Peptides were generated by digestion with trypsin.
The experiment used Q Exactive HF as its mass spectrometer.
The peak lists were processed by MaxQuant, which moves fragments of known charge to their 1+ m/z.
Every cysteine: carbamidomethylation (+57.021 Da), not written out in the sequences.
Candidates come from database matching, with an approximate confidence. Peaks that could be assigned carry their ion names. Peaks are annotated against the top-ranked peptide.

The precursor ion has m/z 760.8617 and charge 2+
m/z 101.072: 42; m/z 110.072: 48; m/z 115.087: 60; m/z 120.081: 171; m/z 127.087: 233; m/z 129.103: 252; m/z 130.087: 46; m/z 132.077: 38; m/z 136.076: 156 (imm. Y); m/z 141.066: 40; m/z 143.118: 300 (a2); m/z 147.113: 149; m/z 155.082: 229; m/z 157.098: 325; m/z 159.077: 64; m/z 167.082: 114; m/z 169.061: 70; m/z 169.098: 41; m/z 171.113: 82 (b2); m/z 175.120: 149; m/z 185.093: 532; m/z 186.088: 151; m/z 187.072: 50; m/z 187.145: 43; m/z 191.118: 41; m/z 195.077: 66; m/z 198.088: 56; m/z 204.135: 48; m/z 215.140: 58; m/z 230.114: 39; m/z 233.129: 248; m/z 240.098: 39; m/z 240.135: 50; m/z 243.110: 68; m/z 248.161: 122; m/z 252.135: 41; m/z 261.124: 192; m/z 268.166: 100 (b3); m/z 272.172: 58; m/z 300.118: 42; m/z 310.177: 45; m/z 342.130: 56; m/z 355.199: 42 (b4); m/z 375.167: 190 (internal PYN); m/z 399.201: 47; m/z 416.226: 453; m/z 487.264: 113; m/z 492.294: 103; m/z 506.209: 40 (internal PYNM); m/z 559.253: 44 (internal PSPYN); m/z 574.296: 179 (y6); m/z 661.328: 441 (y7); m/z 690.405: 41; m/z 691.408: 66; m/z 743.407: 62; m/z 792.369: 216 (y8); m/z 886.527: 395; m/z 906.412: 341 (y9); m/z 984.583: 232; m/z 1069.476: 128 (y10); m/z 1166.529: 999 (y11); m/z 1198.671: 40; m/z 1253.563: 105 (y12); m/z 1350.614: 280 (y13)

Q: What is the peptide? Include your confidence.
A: GLPSPYNMSAPGSRS (secure, 99%)

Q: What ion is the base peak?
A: It is y11 at m/z 1166.529: the last 11 residues (PYNMSAPGSRS), charge 1+.

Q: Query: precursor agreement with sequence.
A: Error in ppm: -0.1 (calculated m/z 760.8617).

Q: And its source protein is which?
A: Desmoplakin (Dsp, E9Q557), residues 2824 to 2838.

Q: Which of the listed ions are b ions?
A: b2, b3 and b4.